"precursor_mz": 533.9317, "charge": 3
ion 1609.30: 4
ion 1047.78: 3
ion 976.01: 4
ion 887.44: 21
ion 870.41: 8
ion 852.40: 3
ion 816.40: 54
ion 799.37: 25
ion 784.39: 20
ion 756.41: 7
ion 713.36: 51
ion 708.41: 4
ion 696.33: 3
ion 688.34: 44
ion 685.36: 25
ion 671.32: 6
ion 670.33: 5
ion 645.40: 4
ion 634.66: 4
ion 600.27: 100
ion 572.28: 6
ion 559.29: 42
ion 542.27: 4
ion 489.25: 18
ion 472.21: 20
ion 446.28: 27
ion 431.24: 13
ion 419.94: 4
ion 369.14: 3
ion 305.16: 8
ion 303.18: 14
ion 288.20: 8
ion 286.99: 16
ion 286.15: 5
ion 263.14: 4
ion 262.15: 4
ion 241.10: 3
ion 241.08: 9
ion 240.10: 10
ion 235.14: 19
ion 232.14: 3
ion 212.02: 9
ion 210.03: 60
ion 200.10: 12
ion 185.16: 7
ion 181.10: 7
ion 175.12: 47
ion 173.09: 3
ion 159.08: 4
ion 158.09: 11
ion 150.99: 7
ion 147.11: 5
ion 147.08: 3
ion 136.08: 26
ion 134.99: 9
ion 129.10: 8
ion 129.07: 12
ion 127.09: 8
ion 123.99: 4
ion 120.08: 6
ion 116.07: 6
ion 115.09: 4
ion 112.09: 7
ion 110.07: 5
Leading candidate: DRAEQLAQEQQQR
Match confidence: 0.99
Also possible: none
Monoisotopic mass: 1598.7761 Da; Error: -1.8 ppm; Intensity explained: 59%; Bond coverage: 9 of 12; Residues whose order the peaks leave open: D1-E4
Fragment ions:
R-NH3 immonium	112.09
y1-NH3	158.09
y1	175.12
int AQ	200.10
y2-NH3	286.15
y2	303.18
y3	431.24
b4	472.21
y4-NH3	542.27
y4	559.29
a5	572.28
b5	600.27
y5-H2O	670.33
a6	685.36
y5	688.34
b6-NH3	696.33
b6	713.36
b7	784.39
y6-NH3	799.37
y6	816.40
y7-NH3	870.41
y7	887.44

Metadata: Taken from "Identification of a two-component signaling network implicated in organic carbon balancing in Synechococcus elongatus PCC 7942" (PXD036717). The sample derives from Synechococcus elongatus PCC 7942 = FACHB-805. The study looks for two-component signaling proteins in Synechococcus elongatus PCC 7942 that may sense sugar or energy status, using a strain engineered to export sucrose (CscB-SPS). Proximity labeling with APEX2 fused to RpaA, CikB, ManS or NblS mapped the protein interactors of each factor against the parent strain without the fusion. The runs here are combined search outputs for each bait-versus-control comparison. The enzyme used for digestion was trypsin. What were the spectra measured on? Q Exactive. Note that fragments of known charge are reported as if singly charged.